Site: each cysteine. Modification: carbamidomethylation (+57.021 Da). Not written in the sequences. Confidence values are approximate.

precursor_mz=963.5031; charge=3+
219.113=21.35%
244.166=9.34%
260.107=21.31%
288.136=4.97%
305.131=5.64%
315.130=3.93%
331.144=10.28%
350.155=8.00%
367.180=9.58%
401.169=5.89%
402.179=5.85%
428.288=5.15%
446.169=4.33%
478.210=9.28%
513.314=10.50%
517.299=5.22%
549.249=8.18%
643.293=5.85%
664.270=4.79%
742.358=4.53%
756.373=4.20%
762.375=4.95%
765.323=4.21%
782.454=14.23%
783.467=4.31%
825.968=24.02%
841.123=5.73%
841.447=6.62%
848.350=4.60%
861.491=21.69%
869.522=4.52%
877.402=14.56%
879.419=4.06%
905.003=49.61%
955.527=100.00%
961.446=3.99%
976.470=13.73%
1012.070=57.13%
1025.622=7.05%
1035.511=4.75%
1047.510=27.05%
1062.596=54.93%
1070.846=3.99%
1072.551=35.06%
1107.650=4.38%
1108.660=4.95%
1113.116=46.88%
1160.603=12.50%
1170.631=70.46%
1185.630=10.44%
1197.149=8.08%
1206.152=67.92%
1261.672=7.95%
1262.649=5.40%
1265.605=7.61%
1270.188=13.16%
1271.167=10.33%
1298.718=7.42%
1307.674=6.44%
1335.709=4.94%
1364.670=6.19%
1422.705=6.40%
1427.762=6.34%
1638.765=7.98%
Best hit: FAMQADTTLTSASPAALADRPIAVVAGSR (0.99)
Modifications: none | Elemental formula: C124H206N36O41S | Calculated monoisotopic mass: 2887.4862 Da | Error: +0.4 ppm | Matched intensity: 70% | Protein: ABC transporter substrate-binding protein (EHO51_09120, A0A3G8M4I4) | Residues: 162-190
Ions assigned:
219.113=21.35% b_2
244.166=9.34% unassigned
260.107=21.31% internal-MQ
288.136=4.97% unassigned
305.131=5.64% unassigned
315.130=3.93% internal-QAD
331.144=10.28% internal-AMQ
350.155=8.00% b_3
367.180=9.58% unassigned
401.169=5.89% unassigned
402.179=5.85% internal-AMQA
428.288=5.15% unassigned
446.169=4.33% internal-MQAD
478.210=9.28% b_4
513.314=10.50% y_10^2
517.299=5.22% unassigned
549.249=8.18% b_5
643.293=5.85% unassigned
664.270=4.79% b_6
742.358=4.53% unassigned
756.373=4.20% unassigned
762.375=4.95% unassigned
765.323=4.21% b_7
782.454=14.23% y_16^2
783.467=4.31% unassigned
825.968=24.02% y_17^2
841.123=5.73% unassigned
841.447=6.62% unassigned
848.350=4.60% unassigned
861.491=21.69% y_18^2
869.522=4.52% y_9
877.402=14.56% unassigned
879.419=4.06% unassigned
905.003=49.61% y_19^2
955.527=100.00% y_20^2
961.446=3.99% b_9-H2O
976.470=13.73% unassigned
1012.070=57.13% y_21^2
1025.622=7.05% y_10
1035.511=4.75% unassigned
1047.510=27.05% unassigned
1062.596=54.93% y_22^2
1070.846=3.99% unassigned
1072.551=35.06% unassigned
1107.650=4.38% unassigned
1108.660=4.95% unassigned
1113.116=46.88% y_23^2
1160.603=12.50% unassigned
1170.631=70.46% y_24^2
1185.630=10.44% unassigned
1197.149=8.08% y_25-H2O^2
1206.152=67.92% y_25^2
1261.672=7.95% y_26-NH3^2
1262.649=5.40% unassigned
1265.605=7.61% unassigned
1270.188=13.16% y_26^2
1271.167=10.33% unassigned
1298.718=7.42% unassigned
1307.674=6.44% unassigned
1335.709=4.94% y_27^2
1364.670=6.19% unassigned
1422.705=6.40% unassigned
1427.762=6.34% unassigned
1638.765=7.98% unassigned

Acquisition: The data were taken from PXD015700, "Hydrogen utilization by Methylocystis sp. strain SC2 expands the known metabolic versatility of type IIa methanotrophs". Sampled organism(s): Methylocystis hydrogenophila. For digestion, trypsin was used. Recorded on Q Exactive.